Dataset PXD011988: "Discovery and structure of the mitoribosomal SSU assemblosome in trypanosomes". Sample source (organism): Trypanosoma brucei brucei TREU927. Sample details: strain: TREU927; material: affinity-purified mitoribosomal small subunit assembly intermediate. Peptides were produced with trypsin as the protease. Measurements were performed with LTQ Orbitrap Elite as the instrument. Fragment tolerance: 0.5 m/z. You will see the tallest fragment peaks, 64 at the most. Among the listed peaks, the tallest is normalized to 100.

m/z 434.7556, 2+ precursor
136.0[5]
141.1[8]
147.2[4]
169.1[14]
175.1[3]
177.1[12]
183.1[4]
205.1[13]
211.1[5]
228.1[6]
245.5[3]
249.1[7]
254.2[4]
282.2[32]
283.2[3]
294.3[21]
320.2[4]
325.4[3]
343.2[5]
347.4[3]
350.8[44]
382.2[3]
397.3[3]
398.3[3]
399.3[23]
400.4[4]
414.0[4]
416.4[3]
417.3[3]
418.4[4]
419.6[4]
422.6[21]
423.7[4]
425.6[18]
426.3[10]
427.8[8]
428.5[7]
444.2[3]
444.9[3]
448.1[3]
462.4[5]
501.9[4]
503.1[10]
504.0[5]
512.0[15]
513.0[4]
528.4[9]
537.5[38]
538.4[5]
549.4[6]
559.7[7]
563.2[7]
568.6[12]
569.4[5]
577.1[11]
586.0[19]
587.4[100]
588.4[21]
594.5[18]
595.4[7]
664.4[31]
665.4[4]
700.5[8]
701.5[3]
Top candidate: APLPFPAR [secure]
Chemical formula: C42H65N11O9 | Calculated mass: 867.4967 Da
Ions assigned: a2 141.1, b2 169.1, y1 175.1, y2-H2O 228.1, a3 254.2, b3 282.2, y5^2 294.3, y3 343.2, y6^2 350.8, y7^2 399.3, p-H2O^2 425.6, y5 587.4, y5 iso1 588.4, y6 700.5, y6 iso1 701.5